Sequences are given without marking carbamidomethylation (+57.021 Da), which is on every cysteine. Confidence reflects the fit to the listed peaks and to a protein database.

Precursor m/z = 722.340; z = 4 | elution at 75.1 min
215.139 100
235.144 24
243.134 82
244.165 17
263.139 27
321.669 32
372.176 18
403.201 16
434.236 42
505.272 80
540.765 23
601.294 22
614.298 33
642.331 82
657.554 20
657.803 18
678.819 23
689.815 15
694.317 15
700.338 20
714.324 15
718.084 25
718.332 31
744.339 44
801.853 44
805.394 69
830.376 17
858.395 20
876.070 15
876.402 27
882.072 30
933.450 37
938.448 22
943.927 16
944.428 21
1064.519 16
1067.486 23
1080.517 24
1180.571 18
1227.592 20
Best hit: LEEEKDKQGNLDMEFFQYHASTAR
How sure: 0.99
Formula: C125H188N34O43S
Intensity explained: 76%
Cleavages seen: 15 of 23
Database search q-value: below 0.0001
Measured neutral mass: 2885.331 Da
Residues whose order the peaks leave open: L1-E2, E4-D6, K7-Q8, G9-N10, S21-R24
Explained peaks:
215.139,a2
243.134,b2
321.669,y6++
372.176,b3
403.201,y7++
434.236,y4
505.272,y5
540.765,y9++
614.298,y10++
642.331,y6
678.819,y11++
700.338,b12++
718.084,precursor-NH3++++
718.332,precursor-NH3++++ M+1
744.339,b6
801.853,y13++
805.394,y7
830.376,b14++
858.395,y14++
882.072,y22+++
933.450,y8
943.927,y16++
944.428,y16++ M+1
1080.517,y9
1227.592,y10

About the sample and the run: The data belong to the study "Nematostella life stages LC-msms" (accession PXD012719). The sample under study is from Nematostella vectensis. The peptides come from proteins digested with trypsin. Spectra were recorded on Q Exactive using HCD fragmentation.